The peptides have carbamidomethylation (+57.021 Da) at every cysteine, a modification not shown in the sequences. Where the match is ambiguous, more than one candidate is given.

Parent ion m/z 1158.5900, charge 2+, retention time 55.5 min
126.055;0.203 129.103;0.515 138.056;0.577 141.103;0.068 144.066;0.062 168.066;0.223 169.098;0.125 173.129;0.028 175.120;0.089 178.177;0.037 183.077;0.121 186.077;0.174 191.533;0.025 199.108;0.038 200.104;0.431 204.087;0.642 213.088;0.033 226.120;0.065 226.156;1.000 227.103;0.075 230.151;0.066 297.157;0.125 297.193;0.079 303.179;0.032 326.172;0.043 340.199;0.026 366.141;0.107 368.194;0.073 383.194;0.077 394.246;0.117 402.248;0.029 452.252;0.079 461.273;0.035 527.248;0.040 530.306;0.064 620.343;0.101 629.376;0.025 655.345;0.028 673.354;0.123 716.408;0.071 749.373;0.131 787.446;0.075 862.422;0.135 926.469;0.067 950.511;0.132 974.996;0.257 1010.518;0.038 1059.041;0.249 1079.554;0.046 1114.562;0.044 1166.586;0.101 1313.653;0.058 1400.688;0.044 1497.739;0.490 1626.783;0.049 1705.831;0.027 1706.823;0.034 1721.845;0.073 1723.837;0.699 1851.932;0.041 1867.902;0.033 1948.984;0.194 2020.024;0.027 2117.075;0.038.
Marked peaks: 175.12 is y1 | 303.18 is y2 | 402.25 is y3 | 530.31 is y4 | 629.38 is y5 | 716.41 is y6 | 787.45 is y7 | 950.51 is y8 | 1079.55 is y9 | 1166.59 is y10 | 1313.65 is y11 | 1400.69 is y12 | 1497.74 is y13 | 749.37 is y13++ | 1626.78 is y14 | 1723.84 is y15 | 862.42 is y15++ | 1851.93 is y16 | 926.47 is y16++ | 1948.98 is y17 | 975.00 is y17++ | 2020.02 is y18 | 1010.52 is y18++ | 2117.08 is y19 | 1059.04 is y19++ | 200.10 is b2 | 297.16 is b3 | 368.19 is b4 | 1705.83 is y15-H2O | 1706.82 is y15-NH3 | 1114.56 is y20-NH3++ | 183.08 is b2-NH3 | 340.20 is a4 | 141.10 is int PA-CO | 169.10 is int PA | 199.11 is int PE-CO | 226.12 is int QP | 226.16 is int PK | 227.10 is int PE | 297.19 is int APK | 394.25 is int PAPK | 452.25 is int PKPE | 620.34 is int PAPKPE
Candidates, best first:
1. AQPAPKPEPSFSEYASVQVQR, almost certain, 99%
Cleavages seen: 19 of 20
Observed mass: 2315.165 Da

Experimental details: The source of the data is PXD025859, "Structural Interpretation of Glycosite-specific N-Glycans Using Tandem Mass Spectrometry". Recorded for this sample: organism: Mus musculus; material: brain; treatment: untreated; extract: MAX glycopeptide enrichment. The peptides result from digestion with trypsin. Fragmentation: HCD; instrument: Orbitrap Fusion Lumos.